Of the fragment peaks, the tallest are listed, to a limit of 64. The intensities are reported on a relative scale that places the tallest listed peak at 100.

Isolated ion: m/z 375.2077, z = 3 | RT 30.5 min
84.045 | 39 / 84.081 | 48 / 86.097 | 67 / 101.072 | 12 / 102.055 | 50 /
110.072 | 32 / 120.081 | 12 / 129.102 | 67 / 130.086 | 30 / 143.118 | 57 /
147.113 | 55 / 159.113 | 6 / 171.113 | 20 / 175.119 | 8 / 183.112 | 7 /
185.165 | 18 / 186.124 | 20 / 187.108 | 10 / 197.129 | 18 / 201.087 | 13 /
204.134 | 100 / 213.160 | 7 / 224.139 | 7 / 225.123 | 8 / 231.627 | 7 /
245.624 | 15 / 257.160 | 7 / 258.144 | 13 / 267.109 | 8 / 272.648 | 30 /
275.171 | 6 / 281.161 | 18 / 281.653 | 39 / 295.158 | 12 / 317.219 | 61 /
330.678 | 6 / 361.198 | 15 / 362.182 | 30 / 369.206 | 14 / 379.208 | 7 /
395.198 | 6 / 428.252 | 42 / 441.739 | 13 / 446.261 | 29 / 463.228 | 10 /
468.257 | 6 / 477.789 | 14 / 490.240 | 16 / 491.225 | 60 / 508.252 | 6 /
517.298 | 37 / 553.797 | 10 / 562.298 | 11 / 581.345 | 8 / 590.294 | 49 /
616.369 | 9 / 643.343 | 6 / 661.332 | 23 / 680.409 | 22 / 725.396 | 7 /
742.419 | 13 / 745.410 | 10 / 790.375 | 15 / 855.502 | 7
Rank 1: QLHEVAELGK (confidence 99%)
Molecular formula: C49H82N14O16 | Monoisotopic mass: 1122.6033 Da | Bonds covered: 8 of 9 | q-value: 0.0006 | Neutral mass: 1122.601 Da
What each peak is: {"84.05": "immonium E-18", "84.08": "immonium K-17", "86.10": "immonium L/I", "101.07": "a1", "102.06": "immonium E", "110.07": "immonium H", "129.10": "y1-18", "130.09": "y1-17", "143.12": "VA-28 internal", "147.11": "y1", "159.11": "y3(2+)", "171.11": "VA internal", "186.12": "y2-18", "187.11": "y2-17", "201.09": "AE internal", "204.13": "y2", "224.14": "b2-18", "225.12": "b2-17", "245.62": "b4-18(2+)", "267.11": "HE internal", "295.16": "b5-18(2+)", "317.22": "y3", "330.68": "b6-18(2+)", "361.20": "b3-18", "362.18": "b3-17", "369.21": "p-18(3+)", "379.21": "b3", "395.20": "b7-18(2+)", "428.25": "y4-18", "441.74": "y8(2+)", "446.26": "y4", "490.24": "b4-18", "491.23": "b4-17", "508.25": "b4", "517.30": "y5", "590.29": "b5-17", "616.37": "y6", "661.33": "b6-17", "745.41": "y7", "790.38": "b7-17"}

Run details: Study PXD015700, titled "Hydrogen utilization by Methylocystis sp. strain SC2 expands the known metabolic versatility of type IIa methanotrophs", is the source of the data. The origin of the sample is Methylocystis hydrogenophila. Conditions of this sample: strain: SC2; material: cells. Proteolysis was carried out with trypsin. The instrument used was Q Exactive.